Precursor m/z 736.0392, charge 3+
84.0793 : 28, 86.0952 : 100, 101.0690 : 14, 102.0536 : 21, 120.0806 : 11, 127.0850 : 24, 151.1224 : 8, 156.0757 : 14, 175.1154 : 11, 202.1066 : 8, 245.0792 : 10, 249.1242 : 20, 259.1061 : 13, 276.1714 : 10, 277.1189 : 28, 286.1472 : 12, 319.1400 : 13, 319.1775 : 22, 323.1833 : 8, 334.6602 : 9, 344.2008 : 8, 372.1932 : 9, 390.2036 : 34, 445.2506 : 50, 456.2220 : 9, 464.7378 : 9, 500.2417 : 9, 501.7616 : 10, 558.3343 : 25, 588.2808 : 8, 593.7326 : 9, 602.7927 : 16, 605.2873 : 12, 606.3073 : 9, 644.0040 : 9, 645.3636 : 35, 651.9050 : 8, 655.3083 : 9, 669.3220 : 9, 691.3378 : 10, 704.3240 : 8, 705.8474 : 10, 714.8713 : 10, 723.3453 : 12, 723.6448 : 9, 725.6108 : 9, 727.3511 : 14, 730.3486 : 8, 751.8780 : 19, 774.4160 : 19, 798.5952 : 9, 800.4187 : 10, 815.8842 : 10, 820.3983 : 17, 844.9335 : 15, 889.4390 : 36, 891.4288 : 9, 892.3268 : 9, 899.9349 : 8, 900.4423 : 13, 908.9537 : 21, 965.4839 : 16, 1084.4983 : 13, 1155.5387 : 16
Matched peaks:
m/z 445.2506: y4
m/z 558.3343: y5 +I
m/z 645.3636: y6 +S
m/z 323.1833: y6 2+
m/z 774.4160: y7 +E
m/z 889.4390: y8 +D
m/z 501.7616: y9 2+ +I
m/z 751.8780: y13 2+
m/z 844.9335: y15 2+ +SV
m/z 908.9537: y16 2+ +Q
m/z 606.3073: y16 3+
m/z 965.4839: y17 2+ +I
m/z 277.1189: b2 +EF
m/z 390.2036: b3 +I
m/z 605.2873: b5 +QS
m/z 602.7927: b10 2+
m/z 899.9349: y16-H2O 2+
m/z 900.4423: y16-NH3 2+
m/z 259.1061: b2-H2O
m/z 372.1932: b3-H2O
m/z 500.2417: b4-H2O
m/z 815.8842: b14-H2O 2+
m/z 102.0536: a1
m/z 249.1242: a2
m/z 730.3486: precursor-NH3 3+
m/z 84.0793: imm(K-NH3)
m/z 86.0952: imm(L/I)
m/z 101.0690: imm(Q)
m/z 120.0806: imm(F)
Assignment: EFIQSVNKEEIDESIGNVR [near certain]
Modified residues: none
Elemental formula: C94H152N26O35
Monoisotopic mass: 2205.0913 Da
Mass error: +2.0 ppm
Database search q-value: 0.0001
Measured neutral mass: 2205.096 Da
Order taken from the database: E1-F2, N7-E10, G16-R19

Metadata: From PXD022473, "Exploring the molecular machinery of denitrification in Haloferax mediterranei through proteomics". Species of origin: Haloferax mediterranei ATCC 33500. Sample conditions: strain: R-4 (ATCC 33500); material: membrane fraction (detergent micelles); genotype: wild type; treatment: anaerobic with 50 mM nitrate (denitrifying); time: 6 days anaerobic incubation; medium: 20% salt water with 0.5% yeast extract; extract: Triton X-100 solubilised membrane proteins; method: reversed-phase peptide LC, positive ESI QTOF, Auto MS/MS. Digestion enzyme: trypsin. The experiment used CID for fragmentation.